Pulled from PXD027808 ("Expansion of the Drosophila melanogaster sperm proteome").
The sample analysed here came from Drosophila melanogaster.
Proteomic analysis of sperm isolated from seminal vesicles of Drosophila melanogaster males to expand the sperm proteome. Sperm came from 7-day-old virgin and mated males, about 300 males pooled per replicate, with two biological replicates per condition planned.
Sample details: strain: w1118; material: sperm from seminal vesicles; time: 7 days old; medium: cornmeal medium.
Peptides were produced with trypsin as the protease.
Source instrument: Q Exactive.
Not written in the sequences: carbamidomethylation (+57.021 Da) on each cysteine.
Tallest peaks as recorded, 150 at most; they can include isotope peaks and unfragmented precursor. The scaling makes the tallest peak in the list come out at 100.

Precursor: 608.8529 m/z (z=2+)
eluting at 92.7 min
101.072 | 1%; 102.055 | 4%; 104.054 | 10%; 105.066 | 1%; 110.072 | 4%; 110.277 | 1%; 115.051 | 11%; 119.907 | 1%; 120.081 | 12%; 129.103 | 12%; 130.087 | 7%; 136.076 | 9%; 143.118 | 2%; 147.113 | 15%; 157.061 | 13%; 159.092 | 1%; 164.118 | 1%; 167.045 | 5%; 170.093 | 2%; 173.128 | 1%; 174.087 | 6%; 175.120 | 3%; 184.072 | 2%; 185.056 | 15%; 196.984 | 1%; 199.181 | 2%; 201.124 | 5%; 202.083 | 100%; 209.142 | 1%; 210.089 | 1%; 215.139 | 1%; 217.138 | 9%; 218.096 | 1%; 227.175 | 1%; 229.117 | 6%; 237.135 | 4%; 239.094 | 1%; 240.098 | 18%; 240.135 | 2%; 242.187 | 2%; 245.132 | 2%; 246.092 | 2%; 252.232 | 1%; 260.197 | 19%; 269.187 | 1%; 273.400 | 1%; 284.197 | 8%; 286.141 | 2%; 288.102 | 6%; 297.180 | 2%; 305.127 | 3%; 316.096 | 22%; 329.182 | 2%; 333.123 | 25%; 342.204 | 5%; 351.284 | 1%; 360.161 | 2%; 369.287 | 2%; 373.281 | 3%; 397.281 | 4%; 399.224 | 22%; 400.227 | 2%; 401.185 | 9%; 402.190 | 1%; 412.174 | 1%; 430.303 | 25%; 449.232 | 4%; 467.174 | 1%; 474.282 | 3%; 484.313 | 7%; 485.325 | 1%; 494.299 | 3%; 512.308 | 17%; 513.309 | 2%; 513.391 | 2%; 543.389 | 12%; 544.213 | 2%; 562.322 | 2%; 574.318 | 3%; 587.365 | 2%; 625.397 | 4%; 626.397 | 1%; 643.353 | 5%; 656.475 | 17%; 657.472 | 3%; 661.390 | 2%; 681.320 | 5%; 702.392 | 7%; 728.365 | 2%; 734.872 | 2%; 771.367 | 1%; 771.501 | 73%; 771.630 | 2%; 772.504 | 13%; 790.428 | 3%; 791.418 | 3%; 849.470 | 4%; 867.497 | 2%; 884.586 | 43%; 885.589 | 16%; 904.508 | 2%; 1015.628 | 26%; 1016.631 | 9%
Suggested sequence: SNMLDLLGIIK
Confidence: confident
PTMs: none | Error: +1.3 ppm | Share of listed intensity explained: 71% | Cleavages seen: 9 of 10 | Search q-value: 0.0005 | Source protein: AT14039p (Pykl4, Q9VVH0) | Location: 306-316 | Protein's organism: Drosophila melanogaster | Observed mass: 1215.691 Da | Stretches of unproven order: S1-N2
Interpreted peaks: b2 = 202.08, y7 = 771.50, y8 = 884.59, y9 = 1015.63, b3 = 333.12, y4 = 430.30, internal DLLG = 399.22, b3-NH3 = 316.10, y2 = 260.20, y6 = 656.48, y8 isotope = 885.59, y1 = 147.11, b2-NH3 = 185.06, y7 isotope = 772.50, y5 = 543.39, y1-H2O = 129.10, immonium M = 104.05, internal ML-CO = 217.14, y9 isotope = 1016.63, internal LLG = 284.20, y1-NH3 = 130.09, a2 = 174.09, internal LD = 229.12, internal LD-CO = 201.12, internal LDL = 342.20, internal LLGI = 397.28, y6 isotope = 657.47, y3 = 373.28, a3 = 305.13, internal ML = 245.13, internal DLLG isotope = 400.23, internal MLD = 360.16, internal LL-CO = 199.18, b5-NH3 = 544.21, b2-H2O = 184.07, y2-H2O = 242.19, internal NM = 246.09, internal LL = 227.18, internal NM-CO = 218.10